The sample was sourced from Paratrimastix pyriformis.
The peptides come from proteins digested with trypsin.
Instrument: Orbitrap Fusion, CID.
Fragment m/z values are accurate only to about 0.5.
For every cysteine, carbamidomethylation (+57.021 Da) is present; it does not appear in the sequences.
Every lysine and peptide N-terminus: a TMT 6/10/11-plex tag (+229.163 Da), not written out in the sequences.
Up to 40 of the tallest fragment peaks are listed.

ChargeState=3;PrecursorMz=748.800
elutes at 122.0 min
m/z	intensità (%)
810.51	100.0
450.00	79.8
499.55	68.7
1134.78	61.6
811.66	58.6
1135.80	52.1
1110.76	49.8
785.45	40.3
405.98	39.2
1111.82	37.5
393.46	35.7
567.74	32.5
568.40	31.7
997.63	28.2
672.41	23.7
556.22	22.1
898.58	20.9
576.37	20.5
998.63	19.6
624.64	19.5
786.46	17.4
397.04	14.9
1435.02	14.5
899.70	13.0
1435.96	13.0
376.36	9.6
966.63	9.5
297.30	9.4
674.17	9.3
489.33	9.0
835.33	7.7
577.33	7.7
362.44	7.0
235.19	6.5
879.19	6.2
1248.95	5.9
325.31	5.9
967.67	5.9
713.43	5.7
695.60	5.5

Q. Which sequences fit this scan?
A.
1. VSAGQLIVLPAGVPHSLK (confidence 99%)

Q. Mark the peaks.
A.
y1+ 376.36
b6++ 393.46
y5++ 405.98
y11+++ or b7++ 450.00
y2+ 489.33
b8++ 499.55
b9++ 556.22
y9++ or y14+++ 567.74
y3+ 576.37
y3+ iso1 577.33
y10++ 624.64
b5+ 672.41
y11++ 674.17
y4-H2O+ 695.60
y4+ 713.43
b6+ 785.45
b6+ iso1 786.46
y5+ 810.51
y5+ iso1 811.66
b15++ 835.33
b7+ 898.58
b7+ iso1 899.70
y7+ 966.63
y7+ iso1 967.67
b8+ 997.63
b8+ iso1 998.63
b9+ 1110.76
b9+ iso1 1111.82
y9+ 1134.78
y9+ iso1 1135.80
b13+ 1435.02
b13+ iso1 1435.96

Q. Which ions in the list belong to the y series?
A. y1, y2, y3, y4, y5, y7, y9, y10 and y11.

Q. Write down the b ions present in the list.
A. b5, b6, b7, b8, b9, b13 and b15.

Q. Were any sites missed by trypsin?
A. The peptide contains none.

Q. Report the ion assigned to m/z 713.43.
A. m/z 713.43 is y4+: the last 4 residues (HSLK), charge 1+.